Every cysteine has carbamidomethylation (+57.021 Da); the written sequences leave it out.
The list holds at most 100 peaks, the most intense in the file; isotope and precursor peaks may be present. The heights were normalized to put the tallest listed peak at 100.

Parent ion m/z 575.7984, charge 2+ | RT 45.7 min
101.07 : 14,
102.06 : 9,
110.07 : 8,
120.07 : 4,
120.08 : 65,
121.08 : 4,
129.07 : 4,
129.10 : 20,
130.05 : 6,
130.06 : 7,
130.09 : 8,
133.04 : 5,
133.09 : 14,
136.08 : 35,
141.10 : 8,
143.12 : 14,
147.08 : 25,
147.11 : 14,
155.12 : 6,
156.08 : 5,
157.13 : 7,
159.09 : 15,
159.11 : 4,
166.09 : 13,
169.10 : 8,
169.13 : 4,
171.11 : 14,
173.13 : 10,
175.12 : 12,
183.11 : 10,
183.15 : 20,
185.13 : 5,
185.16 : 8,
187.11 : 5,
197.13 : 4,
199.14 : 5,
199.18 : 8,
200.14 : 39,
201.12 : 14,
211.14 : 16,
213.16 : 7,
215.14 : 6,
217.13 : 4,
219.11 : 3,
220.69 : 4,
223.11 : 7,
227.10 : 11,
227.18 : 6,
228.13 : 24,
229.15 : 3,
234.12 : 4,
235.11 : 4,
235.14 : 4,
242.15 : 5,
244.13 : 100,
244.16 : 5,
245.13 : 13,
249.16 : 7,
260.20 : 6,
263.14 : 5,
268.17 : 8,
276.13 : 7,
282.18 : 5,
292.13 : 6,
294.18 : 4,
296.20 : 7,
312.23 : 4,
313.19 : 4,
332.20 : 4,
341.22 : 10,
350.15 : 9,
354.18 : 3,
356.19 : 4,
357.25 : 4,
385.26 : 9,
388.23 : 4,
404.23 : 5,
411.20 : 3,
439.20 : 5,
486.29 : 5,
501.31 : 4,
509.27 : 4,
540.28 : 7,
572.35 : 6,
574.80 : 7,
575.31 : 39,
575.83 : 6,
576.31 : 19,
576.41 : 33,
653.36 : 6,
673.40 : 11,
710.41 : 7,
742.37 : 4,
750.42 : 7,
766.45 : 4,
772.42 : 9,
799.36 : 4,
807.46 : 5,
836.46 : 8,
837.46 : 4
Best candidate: NLIGAFYQPQ
Confidence in the match: secure
Also possible: n/a
Mods: none
Elemental formula: C54H79N13O15
Precursor error: +0.3 ppm
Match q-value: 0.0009
Termini: one end was not made by the enzyme
Assignments: 101.07 imm Q | 120.08 imm F | 121.08 imm F 13C | 129.07 y1-H2O | 130.05 y1-NH3 | 136.08 imm Y | 147.08 y1 | 200.14 a2 | 227.10 y2-NH3 | 228.13 b2 | 242.15 internal IGA | 244.13 y2 | 245.13 y2 13C | 276.13 internal GAF | 341.22 b3 | 354.18 y3-H2O | 439.20 internal FYQ

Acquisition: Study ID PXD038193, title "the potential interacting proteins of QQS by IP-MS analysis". The sample is from Arabidopsis thaliana. Experimental condition: material: anthers; time: flower stage 12-15; genotype: QQS overexpression (35S:QQS-GFP); extract: anti-GFP immunoprecipitation. The peptides result from digestion with trypsin. Recorded with HCD fragmentation (instrument: LTQ).